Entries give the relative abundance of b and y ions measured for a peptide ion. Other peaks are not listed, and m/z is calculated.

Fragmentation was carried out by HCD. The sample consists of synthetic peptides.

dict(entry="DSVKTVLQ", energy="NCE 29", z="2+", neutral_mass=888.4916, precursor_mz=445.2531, msms=[(147.076, 290, "y1"), (203.066, 150, "b2"), (260.160, 60, "y2"), (302.135, 30, "b3"), (372.219, 30, "b7^2+"), (430.230, 80, "b4"), (531.277, 130, "b5"), (588.372, 90, "y5"), (630.346, 999, "b6"), (687.440, 70, "y6"), (743.430, 739, "b7")])

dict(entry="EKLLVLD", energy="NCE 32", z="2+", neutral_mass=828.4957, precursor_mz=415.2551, msms=[(134.045, 999, "y1"), (247.129, 539, "y2"), (258.145, 320, "b2"), (371.229, 270, "b3"), (484.313, 250, "b4"), (583.381, 390, "b5")])

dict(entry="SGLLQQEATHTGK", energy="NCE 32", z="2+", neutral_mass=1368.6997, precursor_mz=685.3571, msms=[(145.061, 30, "b2"), (147.113, 40, "y1"), (204.134, 130, "y2"), (258.145, 999, "b3"), (305.182, 220, "y3"), (371.229, 210, "b4"), (442.241, 200, "y4"), (499.287, 80, "b5"), (500.246, 60, "y9^2+"), (543.289, 170, "y5"), (556.788, 190, "y10^2+"), (613.330, 60, "y11^2+"), (614.326, 230, "y6"), (627.346, 40, "b6"), (641.841, 30, "y12^2+"), (743.368, 290, "y7"), (756.389, 20, "b7"), (827.426, 10, "b8"), (871.427, 420, "y8"), (928.473, 10, "b9"), (999.485, 400, "y9"), (1065.532, 30, "b10"), (1112.569, 190, "y10"), (1166.580, 20, "b11"), (1223.601, 10, "b12")])

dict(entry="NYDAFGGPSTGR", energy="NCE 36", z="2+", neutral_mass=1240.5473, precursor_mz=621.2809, msms=[(175.119, 80, "y1"), (232.140, 50, "y2"), (278.114, 410, "b2"), (316.162, 30, "y7^2+"), (333.188, 50, "y3"), (393.140, 290, "b3"), (420.220, 20, "y4"), (464.178, 60, "b4"), (517.273, 190, "y5"), (574.294, 240, "y6"), (631.316, 999, "y7"), (778.384, 669, "y8"), (849.421, 559, "y9"), (964.448, 709, "y10")])

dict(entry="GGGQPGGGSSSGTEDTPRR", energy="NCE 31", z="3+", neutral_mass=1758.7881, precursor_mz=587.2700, msms=[(115.050, 20, "b2"), (172.072, 50, "b3"), (175.119, 20, "y1"), (265.164, 20, "y4^2+"), (300.130, 80, "b4"), (529.320, 70, "y4"), (553.265, 20, "y10^2+"), (596.781, 20, "y11^2+"), (625.292, 30, "y12^2+"), (653.803, 60, "y13^2+"), (682.313, 160, "y14^2+"), (730.840, 999, "y15^2+")])

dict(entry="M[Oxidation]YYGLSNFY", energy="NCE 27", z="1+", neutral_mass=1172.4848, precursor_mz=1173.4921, msms=[(311.106, 619, "b2"), (329.150, 270, "y2"), (443.193, 80, "y3"), (474.169, 979, "b3"), (531.191, 999, "b4"), (643.309, 100, "y5"), (644.275, 829, "b5"), (700.330, 150, "y6"), (731.307, 270, "b6"), (845.350, 260, "b7"), (863.393, 320, "y7"), (992.418, 529, "b8")])

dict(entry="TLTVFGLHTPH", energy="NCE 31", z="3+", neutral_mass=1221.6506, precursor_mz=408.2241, msms=[(156.077, 999, "y1"), (215.139, 300, "b2"), (246.122, 60, "y4^2+"), (253.130, 519, "y2"), (302.664, 40, "y5^2+"), (331.174, 130, "y6^2+"), (354.177, 70, "y3"), (404.709, 500, "y7^2+"), (454.243, 100, "y8^2+"), (491.236, 120, "y4"), (504.767, 90, "y9^2+"), (604.320, 50, "y5"), (661.342, 200, "y6"), (808.410, 390, "y7")])

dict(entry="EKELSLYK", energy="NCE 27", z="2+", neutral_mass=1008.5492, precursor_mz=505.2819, msms=[(147.113, 300, "y1"), (258.145, 50, "b2"), (310.176, 310, "y2"), (387.187, 80, "b3"), (423.260, 110, "y3"), (440.761, 290, "y7^2+"), (500.271, 10, "b4"), (510.292, 450, "y4"), (623.376, 400, "y5"), (700.388, 40, "b6"), (752.419, 999, "y6"), (863.451, 50, "b7"), (880.514, 30, "y7")])

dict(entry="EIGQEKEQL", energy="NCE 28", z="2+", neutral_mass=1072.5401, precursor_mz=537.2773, msms=[(132.102, 247, "y1"), (243.134, 371, "b2"), (260.160, 51, "y2"), (387.703, 21, "y6^2+"), (389.203, 21, "y3"), (407.701, 134, "b7^2+"), (416.214, 41, "y7^2+"), (428.214, 21, "b4"), (471.730, 31, "b8^2+"), (472.756, 41, "y8^2+"), (517.298, 165, "y4"), (557.257, 21, "b5"), (646.341, 309, "y5"), (774.399, 62, "y6"), (814.394, 299, "b7"), (831.421, 999, "y7"), (942.453, 93, "b8")])

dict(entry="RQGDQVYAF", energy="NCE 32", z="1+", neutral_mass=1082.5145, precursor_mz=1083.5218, msms=[(285.167, 40, "b2"), (342.188, 20, "b3"), (400.187, 20, "y3"), (457.215, 999, "b4"), (585.274, 80, "b5"), (684.342, 40, "b6"), (847.406, 40, "b7"), (918.443, 80, "b8")])